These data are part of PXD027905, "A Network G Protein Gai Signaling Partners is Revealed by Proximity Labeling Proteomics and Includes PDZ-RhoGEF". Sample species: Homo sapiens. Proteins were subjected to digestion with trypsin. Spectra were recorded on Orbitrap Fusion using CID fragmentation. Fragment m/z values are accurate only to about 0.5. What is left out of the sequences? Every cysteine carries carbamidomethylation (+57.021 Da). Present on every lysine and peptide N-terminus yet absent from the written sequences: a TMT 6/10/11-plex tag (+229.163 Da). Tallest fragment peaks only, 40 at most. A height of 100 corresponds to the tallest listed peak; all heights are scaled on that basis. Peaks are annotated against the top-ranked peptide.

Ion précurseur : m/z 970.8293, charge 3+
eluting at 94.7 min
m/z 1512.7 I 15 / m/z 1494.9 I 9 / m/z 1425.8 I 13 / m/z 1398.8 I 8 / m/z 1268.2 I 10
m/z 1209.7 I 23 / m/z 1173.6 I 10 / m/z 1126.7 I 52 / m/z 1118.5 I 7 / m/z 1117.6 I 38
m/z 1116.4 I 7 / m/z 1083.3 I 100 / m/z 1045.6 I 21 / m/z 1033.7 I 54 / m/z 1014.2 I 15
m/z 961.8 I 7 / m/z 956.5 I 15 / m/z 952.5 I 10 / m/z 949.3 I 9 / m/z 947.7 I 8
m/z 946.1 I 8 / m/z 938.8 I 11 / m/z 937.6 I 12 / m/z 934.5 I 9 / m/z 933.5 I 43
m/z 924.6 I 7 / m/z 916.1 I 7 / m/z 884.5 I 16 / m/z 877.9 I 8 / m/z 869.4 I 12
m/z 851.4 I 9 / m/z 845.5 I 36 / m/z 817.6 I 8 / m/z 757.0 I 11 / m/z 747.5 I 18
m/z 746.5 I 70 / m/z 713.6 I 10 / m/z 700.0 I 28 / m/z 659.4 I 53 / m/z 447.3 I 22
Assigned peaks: 447.3 -> y2 | 659.4 -> y4 | 746.5 -> y5 | 845.5 -> y6 | 1045.6 -> y8 | 1173.6 -> y9 | 1398.8 -> y11 | 700.0 -> y11++ | 851.4 -> y14++ | 1014.2 -> y17++ | 884.5 -> b6 | 1209.7 -> b9 | 1425.8 -> b11 | 713.6 -> b11++ | 1512.7 -> b12 | 757.0 -> b12++ | 869.4 -> b14++ | 933.5 -> b15++ | 1033.7 -> b17++ | 1083.3 -> b18++ | 1126.7 -> b19++ | 1268.2 -> b22++ | 924.6 -> b15-H2O++ | 1117.6 -> b19-H2O++ | 956.5 -> y16-H2O++ or y7-H2O | 747.5 -> y5 isotope
ID: SHISETPLDSESPQQAEVSPDAK (prob. 0.99)
Chemical formula: C118[13C]8H202N30[15N]2O46; Theoretical neutral mass: 2909.4660 Da; Backbone bonds with an ion: 11 of 22; Protein: Very large A-kinase anchor protein (CRYBG3, Q68DQ2); Species: Homo sapiens